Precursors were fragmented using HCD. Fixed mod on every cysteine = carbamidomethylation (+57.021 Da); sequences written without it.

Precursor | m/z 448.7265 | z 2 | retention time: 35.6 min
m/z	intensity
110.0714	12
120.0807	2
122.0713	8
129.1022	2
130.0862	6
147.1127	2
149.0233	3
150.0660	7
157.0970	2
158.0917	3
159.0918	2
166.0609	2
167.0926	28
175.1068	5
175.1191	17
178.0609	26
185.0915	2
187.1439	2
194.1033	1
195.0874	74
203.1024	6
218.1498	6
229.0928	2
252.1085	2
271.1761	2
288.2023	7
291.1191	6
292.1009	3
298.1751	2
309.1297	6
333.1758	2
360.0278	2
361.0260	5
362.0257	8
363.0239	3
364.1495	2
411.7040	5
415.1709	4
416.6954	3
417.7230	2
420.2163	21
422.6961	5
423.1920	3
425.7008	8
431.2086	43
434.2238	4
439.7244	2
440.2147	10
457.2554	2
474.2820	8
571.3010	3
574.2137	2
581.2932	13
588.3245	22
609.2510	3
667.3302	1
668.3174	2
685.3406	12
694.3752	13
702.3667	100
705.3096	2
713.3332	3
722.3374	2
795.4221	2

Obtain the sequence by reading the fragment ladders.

From precursor m/z 448.7265 and charge 2+, the neutral mass comes to 895.438 Da.

y series, C-terminal residue first, counted from water plus a proton (19.018):
y1 175.1191: +156.1013 = R
y2 288.2023: +113.0832 = L/I
y3 474.2820: +186.0797 = W
y4 588.3245: +114.0425 = N
y5 702.3667: +114.0422 = N
What remains between the final y ion and the whole peptide (MH+)? 194.08 = tentatively G + H, order unknown

Start at 1.007 (a proton) and follow the b series from the N-terminus:
b2 195.0874: +194.0801 = tentatively G + H, order unknown
b3 309.1297: +114.0423 = N
b5 609.2510: +300.1213 = tentatively H + Y, or N + W, order unknown
b6 722.3374: +113.0864 = L/I
MH+ - H2O - last b ion: 156.10 = R

From these steps alone: <gap 194.0801>NNWLR. L = Leu or Ile.

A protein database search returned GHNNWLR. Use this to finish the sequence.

- GH: calculated 194.080, observed 194.0801
Peptide mass: 895.441 Da (calculated).

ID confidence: almost certain, 99%
Ion assignments: 175.1191 y1 +R, 288.2023 y2 +L, 474.2820 y3 +W, 588.3245 y4 +N, 702.3667 y5 +N, 420.2163 y6^2 +H, 195.0874 b2 +GH, 309.1297 b3 +N, 609.2510 b5 +NW, 722.3374 b6 +L, 158.0917 y1-NH3, 271.1761 y2-NH3, 457.2554 y3-NH3, 571.3010 y4-NH3, 685.3406 y5-NH3, 411.7040 y6-NH3^2, 291.1191 b3-H2O, 292.1009 b3-NH3, 705.3096 b6-NH3, 167.0926 a2, 439.7244 precursor-H2O^2, 440.2147 precursor-NH3^2, 229.0928 NN internal, 252.1085 HN internal, 415.1709 NNW internal, 110.0714 immonium H, 159.0918 immonium W